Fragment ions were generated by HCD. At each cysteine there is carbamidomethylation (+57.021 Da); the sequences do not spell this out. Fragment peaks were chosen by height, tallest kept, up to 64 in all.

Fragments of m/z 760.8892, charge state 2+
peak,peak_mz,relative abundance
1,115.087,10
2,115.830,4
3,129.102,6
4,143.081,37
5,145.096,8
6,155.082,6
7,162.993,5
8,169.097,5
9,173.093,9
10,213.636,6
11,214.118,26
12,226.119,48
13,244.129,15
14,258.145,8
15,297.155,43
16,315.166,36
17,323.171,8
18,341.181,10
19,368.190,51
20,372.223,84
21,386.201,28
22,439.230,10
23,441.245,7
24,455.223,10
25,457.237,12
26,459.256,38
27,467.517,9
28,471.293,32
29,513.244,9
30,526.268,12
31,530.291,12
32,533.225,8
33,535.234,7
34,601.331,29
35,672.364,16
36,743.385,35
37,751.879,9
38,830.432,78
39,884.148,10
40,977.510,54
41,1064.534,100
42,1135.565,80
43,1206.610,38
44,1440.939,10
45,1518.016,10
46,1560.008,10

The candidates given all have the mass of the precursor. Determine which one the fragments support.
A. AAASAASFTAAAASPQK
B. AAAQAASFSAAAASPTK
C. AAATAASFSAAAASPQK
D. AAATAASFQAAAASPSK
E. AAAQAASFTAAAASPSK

(C)

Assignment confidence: 99%
Peak assignments:
1064.53 → y11
372.22 → y3
1135.57 → y12
830.43 → y9
977.51 → y10
368.19 → b5-H2O
226.12 → internal PQ
297.16 → b4-H2O
459.26 → y4
1206.61 → y13
143.08 → b2
315.17 → b4
601.33 → y6
386.20 → b5
214.12 → b3
672.36 → y7
244.13 → internal AAT
530.29 → y5
526.27 → b7-H2O
457.24 → b6
439.23 → b6-H2O
115.09 → a2
173.09 → internal AT
751.88 → p-H2O++
145.10 → internal AT-CO
258.15 → y2-NH3
441.25 → y4-H2O
155.08 → internal AT-H2O
129.10 → y1-H2O